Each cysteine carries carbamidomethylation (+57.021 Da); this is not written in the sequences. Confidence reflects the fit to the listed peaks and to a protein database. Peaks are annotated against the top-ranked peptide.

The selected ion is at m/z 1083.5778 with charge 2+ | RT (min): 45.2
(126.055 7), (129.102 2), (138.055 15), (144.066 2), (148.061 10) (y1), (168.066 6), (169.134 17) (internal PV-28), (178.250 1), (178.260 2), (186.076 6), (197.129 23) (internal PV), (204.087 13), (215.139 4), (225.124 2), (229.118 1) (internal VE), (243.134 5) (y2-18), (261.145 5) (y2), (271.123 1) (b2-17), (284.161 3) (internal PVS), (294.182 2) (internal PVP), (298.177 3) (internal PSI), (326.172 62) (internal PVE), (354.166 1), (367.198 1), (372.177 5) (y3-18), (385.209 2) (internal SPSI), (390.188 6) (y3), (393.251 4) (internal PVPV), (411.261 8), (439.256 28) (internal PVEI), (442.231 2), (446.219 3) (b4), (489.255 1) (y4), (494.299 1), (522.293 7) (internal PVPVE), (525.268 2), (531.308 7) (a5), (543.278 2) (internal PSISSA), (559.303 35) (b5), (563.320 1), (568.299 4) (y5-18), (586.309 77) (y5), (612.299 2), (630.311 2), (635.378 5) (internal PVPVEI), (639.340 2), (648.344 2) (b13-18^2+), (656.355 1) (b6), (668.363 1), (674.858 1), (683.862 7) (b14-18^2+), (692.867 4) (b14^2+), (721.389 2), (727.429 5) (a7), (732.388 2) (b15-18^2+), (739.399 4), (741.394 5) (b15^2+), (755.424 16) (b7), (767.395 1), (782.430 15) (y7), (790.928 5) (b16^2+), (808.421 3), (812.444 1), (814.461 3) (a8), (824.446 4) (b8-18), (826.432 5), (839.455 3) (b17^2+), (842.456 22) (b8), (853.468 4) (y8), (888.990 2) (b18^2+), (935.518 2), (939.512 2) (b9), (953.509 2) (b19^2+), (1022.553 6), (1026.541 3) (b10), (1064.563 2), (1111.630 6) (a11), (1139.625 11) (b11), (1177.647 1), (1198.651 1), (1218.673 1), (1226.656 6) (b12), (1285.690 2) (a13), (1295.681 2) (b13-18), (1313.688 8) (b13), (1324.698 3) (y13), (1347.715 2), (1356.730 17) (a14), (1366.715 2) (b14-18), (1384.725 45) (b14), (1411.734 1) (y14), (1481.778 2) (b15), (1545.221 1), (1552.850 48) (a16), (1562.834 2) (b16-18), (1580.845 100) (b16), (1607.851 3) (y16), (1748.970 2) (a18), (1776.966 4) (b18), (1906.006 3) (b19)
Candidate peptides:
1. MRSALPVSPSISSAPVPVEIE: very high
Molecular formula: C95H160N24O31S
Matched intensity: 85%
Bonds covered: 17 of 20
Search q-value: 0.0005
Source protein: Band 4.1-like protein 5 (EPB41L5, Q9HCM4)
Species: Homo sapiens
Measured neutral mass: 2165.141 Da
Residues whose order the peaks leave open: M1-A4

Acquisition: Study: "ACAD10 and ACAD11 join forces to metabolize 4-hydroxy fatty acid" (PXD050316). Taxon: Homo sapiens. Sample details: material: cell lysate affinity pull-down; extract: anti-HA pull-down. The protease here was Glu-C. MS/MS on Orbitrap Fusion Lumos, fragmentation by HCD.